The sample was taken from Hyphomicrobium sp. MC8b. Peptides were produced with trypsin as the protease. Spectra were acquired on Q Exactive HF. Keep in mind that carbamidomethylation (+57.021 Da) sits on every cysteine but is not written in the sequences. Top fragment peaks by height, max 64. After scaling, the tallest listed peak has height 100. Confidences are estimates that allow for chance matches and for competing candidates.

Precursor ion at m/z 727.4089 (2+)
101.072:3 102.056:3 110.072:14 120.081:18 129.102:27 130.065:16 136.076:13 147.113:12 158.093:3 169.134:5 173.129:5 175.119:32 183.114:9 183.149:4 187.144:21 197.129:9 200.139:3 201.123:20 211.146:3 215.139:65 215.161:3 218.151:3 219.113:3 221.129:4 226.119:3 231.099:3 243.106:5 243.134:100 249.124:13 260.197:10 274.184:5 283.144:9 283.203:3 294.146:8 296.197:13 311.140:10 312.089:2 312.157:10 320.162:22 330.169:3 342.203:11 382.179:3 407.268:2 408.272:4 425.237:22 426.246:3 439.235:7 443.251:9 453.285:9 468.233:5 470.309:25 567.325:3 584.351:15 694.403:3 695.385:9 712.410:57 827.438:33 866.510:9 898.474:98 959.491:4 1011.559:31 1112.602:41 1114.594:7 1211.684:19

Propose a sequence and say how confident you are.
1. IEVTIADQNPVVR - good, 90%

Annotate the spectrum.
mz,ion
101.072,immonium Q
102.056,immonium E
158.093,y1-NH3
169.134,int. PV-CO
173.129,int. VT-CO
175.119,y1
183.114,int. VT-H2O
197.129,int. PV
201.123,int. VT
215.139,a2
243.134,b2
274.184,y2
296.197,int. PVV
342.203,b3
425.237,b4-H2O
443.251,b4
453.285,y4-NH3
470.309,y4
567.325,y5-NH3
584.351,y5
695.385,y6-NH3
712.410,y6
827.438,y7
898.474,y8
1011.559,y9
1112.602,y10
1211.684,y11

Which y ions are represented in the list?
y1, y2, y4, y5, y6, y7, y8, y9, y10 and y11.

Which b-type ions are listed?
b2, b3 and b4.